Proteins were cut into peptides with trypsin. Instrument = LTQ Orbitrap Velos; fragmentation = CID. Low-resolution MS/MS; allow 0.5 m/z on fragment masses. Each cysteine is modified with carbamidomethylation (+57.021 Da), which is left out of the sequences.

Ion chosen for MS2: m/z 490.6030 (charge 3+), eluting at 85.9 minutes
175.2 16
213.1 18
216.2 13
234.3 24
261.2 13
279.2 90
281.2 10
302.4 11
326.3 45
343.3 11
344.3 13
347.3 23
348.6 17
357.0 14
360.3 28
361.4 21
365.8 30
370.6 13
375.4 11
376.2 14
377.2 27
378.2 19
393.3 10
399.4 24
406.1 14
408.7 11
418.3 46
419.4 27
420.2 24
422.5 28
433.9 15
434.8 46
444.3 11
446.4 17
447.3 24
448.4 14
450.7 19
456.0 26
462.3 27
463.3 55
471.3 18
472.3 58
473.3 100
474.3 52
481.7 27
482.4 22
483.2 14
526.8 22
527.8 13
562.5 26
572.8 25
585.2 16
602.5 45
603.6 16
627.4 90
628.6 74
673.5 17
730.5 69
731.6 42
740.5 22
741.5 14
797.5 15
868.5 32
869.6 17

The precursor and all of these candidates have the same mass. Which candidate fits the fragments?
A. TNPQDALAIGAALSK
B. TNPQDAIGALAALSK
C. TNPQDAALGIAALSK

B
Count the b and y ions that match: 9 for A, 13 for B and 8 for C.

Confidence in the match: confident
Annotation: 234.3 [y2] | 347.3 [y3] | 418.3 [y4] | 602.5 [y6] | 673.5 [y7] | 730.5 [y8] | 365.8 [y8²⁺] | 422.5 [y9²⁺] | 216.2 [b2] | 627.4 [b6] | 740.5 [b7] | 797.5 [b8] | 399.4 [b8²⁺] | 868.5 [b9] | 434.8 [b9²⁺] | 526.8 [b11²⁺] | 562.5 [b12²⁺] | 471.3 [y5-H2O] | 472.3 [y5-NH3] | 603.6 [y6 13C] | 731.6 [y8 13C] | 741.5 [b7 13C] | 869.6 [b9 13C]